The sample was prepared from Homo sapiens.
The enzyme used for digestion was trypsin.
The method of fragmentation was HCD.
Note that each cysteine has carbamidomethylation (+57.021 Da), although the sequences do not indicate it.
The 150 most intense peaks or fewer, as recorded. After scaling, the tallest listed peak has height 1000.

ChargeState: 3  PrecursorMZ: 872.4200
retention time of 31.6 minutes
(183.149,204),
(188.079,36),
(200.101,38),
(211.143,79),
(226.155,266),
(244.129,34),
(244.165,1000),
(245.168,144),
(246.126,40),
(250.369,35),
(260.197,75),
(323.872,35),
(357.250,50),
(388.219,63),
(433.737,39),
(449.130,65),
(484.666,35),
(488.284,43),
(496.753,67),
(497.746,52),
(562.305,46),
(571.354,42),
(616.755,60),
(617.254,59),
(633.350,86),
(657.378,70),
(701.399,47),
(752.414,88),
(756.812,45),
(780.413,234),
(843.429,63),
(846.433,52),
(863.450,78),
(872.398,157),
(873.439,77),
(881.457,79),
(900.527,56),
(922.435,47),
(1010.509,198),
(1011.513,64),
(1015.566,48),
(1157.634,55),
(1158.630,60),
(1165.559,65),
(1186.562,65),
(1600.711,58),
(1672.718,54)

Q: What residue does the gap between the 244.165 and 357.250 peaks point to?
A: Delta = 113.085; match: leucine or isoleucine (L/I) (residue mass 113.084).

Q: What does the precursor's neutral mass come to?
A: First m/z − 1.00728, then × 3: 2614.238 Da.

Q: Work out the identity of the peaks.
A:
244.165 → y2 +PK
357.250 → y3 +L
701.399 → y6 +ACL
900.527 → y8 +KA
1015.566 → y9 +D
1157.634 → y11 +AA
562.305 → b4
633.350 → b5 +A
780.413 → b6 +F
881.457 → b7 +T
1010.509 → b8 +E
1600.711 → b13
1186.562 → b20^2+
226.155 → y2-H2O
863.450 → b7-H2O
496.753 → b8-H2O^2+
756.812 → b12-NH3^2+
183.149 → internal-LP-CO
200.101 → internal-QA
211.143 → internal-LP
244.129 → internal-DK
449.130 → internal-CCQ
245.168 → y2 iso1
1011.513 → b8 iso1
1158.630 → y11 iso1

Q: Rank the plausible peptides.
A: [Carbamyl]-RYKAAFTECCQAADKAACLLPK, high

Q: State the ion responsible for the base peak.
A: The signal at m/z 244.165 corresponds to y2, namely the last 2 residues (PK), charge 1+.

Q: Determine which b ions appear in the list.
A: b4, b5, b6, b7, b8, b13 and b20.